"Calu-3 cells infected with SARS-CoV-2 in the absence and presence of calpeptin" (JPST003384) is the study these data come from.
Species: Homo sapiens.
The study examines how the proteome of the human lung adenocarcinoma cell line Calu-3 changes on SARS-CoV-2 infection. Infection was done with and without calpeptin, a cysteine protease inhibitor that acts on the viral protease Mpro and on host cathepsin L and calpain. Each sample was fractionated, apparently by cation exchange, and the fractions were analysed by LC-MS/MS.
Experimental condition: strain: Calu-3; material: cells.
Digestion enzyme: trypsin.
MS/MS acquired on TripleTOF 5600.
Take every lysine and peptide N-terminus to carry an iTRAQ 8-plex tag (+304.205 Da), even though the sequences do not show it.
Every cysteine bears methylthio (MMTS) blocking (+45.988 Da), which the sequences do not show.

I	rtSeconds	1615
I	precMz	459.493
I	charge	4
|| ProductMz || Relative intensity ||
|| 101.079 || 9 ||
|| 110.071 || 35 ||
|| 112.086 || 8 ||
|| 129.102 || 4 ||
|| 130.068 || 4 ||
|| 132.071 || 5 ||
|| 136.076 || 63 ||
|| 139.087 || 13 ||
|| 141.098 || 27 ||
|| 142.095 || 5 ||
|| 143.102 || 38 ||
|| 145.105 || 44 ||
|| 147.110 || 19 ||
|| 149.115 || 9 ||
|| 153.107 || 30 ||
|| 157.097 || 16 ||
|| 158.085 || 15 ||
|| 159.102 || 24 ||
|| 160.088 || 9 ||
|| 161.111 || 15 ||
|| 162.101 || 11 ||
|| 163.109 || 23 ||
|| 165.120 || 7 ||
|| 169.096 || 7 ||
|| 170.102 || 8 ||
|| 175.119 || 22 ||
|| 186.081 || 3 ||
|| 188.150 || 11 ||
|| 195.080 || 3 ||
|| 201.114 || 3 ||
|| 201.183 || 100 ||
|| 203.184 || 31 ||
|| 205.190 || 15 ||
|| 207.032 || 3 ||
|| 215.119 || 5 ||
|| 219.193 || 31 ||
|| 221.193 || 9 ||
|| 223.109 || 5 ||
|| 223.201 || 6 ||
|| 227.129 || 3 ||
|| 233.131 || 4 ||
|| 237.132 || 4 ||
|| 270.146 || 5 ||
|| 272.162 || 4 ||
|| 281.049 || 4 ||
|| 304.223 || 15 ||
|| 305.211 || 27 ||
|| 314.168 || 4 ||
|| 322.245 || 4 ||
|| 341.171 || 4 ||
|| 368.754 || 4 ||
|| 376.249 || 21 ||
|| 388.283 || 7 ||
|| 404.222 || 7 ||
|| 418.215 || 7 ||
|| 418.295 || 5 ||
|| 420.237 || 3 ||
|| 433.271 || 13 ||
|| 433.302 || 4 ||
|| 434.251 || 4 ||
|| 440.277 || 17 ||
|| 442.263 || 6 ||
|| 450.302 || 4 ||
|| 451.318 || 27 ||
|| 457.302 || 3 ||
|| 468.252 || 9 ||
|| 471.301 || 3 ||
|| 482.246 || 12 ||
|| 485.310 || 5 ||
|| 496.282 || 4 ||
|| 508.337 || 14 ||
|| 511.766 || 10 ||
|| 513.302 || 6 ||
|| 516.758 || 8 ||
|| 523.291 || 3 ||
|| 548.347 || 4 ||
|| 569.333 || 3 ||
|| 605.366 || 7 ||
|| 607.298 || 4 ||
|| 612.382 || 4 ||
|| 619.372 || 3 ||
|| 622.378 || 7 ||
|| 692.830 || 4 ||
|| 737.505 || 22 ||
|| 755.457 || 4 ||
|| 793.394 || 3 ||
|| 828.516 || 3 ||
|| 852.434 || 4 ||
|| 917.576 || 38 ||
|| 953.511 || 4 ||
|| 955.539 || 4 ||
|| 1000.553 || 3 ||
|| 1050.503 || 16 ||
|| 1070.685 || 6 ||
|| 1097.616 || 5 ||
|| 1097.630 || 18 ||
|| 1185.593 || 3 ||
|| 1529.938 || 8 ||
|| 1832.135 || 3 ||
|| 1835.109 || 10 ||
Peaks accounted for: y1 +K = 451.318, y2 +G = 508.337, y3 +N = 622.378, y6 +QSY = 1000.553, b1 +Q = 433.271, b4(2+) +RPC = 418.215, b5(2+) +Q = 482.246, b6 +S = 1050.503, b7(2+) +Y = 607.298, b9(2+) +NG = 692.830, y3-17 = 605.366, b6-18(2+) = 516.758, Imm-R-17 = 112.086, Imm-Y = 136.076, whole tag = 305.211
Assignment: QRPCQSYNGK
Est. probability: 99%
Lower-ranked matches: n/a
Formula: C63[13C]14H127N23[15N]2O22S2
Backbone bonds with an ion: 7 of 9
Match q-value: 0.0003
Precursor neutral mass: 1833.943 Da
Order not fixed by the main ion series: R2-C4